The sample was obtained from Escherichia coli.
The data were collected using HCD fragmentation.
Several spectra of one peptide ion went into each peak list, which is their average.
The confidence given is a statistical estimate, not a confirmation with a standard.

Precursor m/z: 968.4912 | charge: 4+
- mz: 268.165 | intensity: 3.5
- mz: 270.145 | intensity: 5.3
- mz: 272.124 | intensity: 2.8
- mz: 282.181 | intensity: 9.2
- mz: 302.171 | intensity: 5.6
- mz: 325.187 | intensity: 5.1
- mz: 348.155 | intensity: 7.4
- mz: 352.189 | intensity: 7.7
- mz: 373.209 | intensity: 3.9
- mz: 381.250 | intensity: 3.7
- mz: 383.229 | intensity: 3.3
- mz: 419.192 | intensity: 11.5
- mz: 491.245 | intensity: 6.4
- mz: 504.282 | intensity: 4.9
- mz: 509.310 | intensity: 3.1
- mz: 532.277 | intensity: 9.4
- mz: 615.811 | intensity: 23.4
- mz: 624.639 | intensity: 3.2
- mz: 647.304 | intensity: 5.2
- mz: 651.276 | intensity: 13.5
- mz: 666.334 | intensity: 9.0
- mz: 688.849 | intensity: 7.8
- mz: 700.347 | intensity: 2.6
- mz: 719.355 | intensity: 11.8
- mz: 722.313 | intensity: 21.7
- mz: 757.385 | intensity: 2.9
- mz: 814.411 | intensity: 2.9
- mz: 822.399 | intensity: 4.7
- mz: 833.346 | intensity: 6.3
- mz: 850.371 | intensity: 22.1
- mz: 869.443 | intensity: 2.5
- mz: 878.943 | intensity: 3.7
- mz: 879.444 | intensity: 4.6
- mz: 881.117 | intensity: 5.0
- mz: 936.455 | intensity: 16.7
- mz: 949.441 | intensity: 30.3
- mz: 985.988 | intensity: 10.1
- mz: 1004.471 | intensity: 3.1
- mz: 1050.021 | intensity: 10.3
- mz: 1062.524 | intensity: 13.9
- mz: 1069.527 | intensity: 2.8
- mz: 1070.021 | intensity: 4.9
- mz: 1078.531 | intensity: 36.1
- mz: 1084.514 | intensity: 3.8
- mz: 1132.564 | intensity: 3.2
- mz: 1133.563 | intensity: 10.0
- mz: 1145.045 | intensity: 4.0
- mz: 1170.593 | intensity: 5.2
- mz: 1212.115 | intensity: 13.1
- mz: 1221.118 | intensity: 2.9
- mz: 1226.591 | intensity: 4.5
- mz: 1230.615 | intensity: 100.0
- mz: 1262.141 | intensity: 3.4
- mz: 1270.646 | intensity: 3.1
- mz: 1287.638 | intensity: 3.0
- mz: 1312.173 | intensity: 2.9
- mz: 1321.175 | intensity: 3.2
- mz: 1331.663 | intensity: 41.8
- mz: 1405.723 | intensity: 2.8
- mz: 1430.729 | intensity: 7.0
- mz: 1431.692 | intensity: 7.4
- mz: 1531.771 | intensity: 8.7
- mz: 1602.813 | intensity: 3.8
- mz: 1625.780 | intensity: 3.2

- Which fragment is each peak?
  y(4) 491.25 | y(5) 651.28 | y(6) 722.31 | y(7) 850.37 | y(8) 949.44 | y(9) 1062.52 | y(10) 1133.56 | y(11) 1230.62 | y(11)(2+) 615.81 | y(12) 1331.66 | y(12)(2+) 666.33 | y(13) 1430.73 | y(14) 1531.77 | y(15) 1602.81 | b(3) 348.16 | b(4) 419.19 | b(5) 532.28 | b(6) 647.30 | b(9) 1004.47 | b(10) 1132.56 | b(15)(2+) 822.40 | b(16)(2+) 878.94 | b(17)(2+) 936.46 | b(17)(3+) 624.64 | b(18)(2+) 985.99 | b(19)(2+) 1050.02 | b(19)(3+) 700.35 | b(20)(2+) 1078.53 | b(20)(3+) 719.36 | b(22)(2+) 1170.59 | b(23)(2+) 1221.12 | b(23)(3+) 814.41 | b(24)(2+) 1270.65 | b(25)(2+) 1321.18 | b(25)(3+) 881.12 | y(7)-NH3 833.35 | y(14)-H2O(2+) 757.39 | b(15)-H2O 1625.78 | b(20)-H2O(2+) 1069.53 | b(20)-NH3(2+) 1070.02 | b(23)-H2O(2+) 1212.12 | b(24)-NH3(2+) 1262.14 | b(25)-H2O(2+) 1312.17 | a(5) 504.28 | TPA internal 270.15 | AEA internal 272.12 | PAI internal 282.18 | TVT internal 302.17 | ATVT internal 373.21 | PAIV internal 381.25 | TPAI internal 383.23 | PAIVQ internal 509.31 | b(16)(2+)+i 879.44

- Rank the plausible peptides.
    FAEALN(deam)NKDKPEDAVLDVQGIATVTPAIVQAC(cam)TQDK, 85%
  FAEALNN(deam)KDKPEDAVLDVQGIATVTPAIVQAC(cam)TQDK, 15%